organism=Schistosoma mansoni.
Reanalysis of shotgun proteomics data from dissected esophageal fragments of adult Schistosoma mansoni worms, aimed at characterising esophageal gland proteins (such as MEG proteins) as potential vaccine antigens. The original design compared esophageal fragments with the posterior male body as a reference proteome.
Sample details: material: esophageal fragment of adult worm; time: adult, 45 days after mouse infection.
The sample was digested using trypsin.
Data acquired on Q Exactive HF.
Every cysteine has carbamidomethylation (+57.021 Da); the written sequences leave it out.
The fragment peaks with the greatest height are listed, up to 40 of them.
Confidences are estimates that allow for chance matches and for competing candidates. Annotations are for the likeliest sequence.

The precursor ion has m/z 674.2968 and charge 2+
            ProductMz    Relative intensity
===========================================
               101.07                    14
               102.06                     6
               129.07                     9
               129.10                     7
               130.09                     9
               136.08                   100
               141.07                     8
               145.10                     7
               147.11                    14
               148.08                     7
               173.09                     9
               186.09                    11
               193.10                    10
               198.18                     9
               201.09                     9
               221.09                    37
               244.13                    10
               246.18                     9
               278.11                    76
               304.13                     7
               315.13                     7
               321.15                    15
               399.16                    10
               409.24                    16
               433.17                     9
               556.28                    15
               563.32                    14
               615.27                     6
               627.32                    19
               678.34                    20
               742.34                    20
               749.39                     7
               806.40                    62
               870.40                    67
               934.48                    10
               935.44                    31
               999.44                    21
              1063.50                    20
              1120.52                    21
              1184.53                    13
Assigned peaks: 147.11: y1 | 246.18: y2 | 409.24: y3 | 556.28: y4 | 627.32: y5 | 742.34: y6 | 870.40: y8 | 999.44: y9 | 1184.53: y12 | 221.09: b2 | 278.11: b3 | 129.10: y1-H2O | 130.09: y1-NH3 | 563.32: y5-CH4SO | 678.34: y6-CH4SO | 749.39: y7-CH4SO | 806.40: y8-CH4SO | 935.44: y9-CH4SO | 1063.50: y11-CH4SO | 1120.52: y12-CH4SO | 193.10: a2 | 101.07: int(GA-CO) | 129.07: int(GA) | 173.09: int(AE-CO) | 186.09: int(GGA) | 201.09: int(AE) | 315.13: int(GGAE) | 102.06: Imm-E | 136.08: Imm-Y
Peptide candidates:
1. YGGAEGADAM(+15.99)YVK (prob. 99%)
PTMs: oxidation on M10; Theoretical neutral mass: 1346.5813 Da; Precursor mass error: -1.6 ppm; Intensity explained: 88%; Backbone bonds with an ion: 11 of 12; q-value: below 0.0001; Protein match: Elongin-C (G4VL25); Residues: 14-26; Species: Schistosoma mansoni; Observed mass: 1346.579 Da; Order taken from the database: G6-A7